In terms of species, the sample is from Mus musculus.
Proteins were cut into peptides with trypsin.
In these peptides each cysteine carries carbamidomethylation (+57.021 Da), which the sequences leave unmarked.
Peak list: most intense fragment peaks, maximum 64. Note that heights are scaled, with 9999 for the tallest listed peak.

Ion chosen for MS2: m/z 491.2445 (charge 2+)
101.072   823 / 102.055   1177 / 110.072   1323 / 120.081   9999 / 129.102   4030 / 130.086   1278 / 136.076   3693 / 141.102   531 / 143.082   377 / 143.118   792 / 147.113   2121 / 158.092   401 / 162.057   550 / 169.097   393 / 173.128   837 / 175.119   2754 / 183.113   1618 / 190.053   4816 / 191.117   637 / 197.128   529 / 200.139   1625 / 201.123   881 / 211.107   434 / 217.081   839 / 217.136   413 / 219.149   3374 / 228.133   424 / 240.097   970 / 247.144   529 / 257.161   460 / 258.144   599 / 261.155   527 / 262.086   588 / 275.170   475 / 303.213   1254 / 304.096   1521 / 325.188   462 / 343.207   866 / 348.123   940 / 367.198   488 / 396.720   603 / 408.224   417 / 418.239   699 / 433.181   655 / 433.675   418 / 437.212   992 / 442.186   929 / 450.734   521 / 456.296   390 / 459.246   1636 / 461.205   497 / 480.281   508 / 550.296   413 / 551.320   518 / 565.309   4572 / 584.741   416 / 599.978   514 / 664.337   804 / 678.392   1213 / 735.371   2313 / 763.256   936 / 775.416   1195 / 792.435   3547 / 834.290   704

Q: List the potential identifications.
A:
- (ac)-M(ox)NIFDRK | 99%

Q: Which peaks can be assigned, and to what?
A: 120.081 -> imm(F); 129.102 -> y1-H2O; 130.086 -> y1-NH3; 147.113 -> y1; 162.057 -> a1; 190.053 -> b1; 200.139 -> internal NI-CO; 228.133 -> internal NI; 240.097 -> b2-CH4SO; 303.213 -> y2; 304.096 -> b2; 396.720 -> y6++; 418.239 -> y3; 459.246 -> p-CH4SO++; 565.309 -> y4; 678.392 -> y5; 792.435 -> y6

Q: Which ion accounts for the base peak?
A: Ion: imm(F). m/z: 120.081. Corresponds to the immonium ion of phenylalanine.

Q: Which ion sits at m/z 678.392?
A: Ion: y5. m/z: 678.392. Corresponds to the last 5 residues (IFDRK), charge 1+.

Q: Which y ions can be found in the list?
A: y1, y2, y3, y4, y5 and y6.

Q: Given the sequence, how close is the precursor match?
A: Compared with the calculated m/z (491.2448), the error amounts to -0.5 ppm.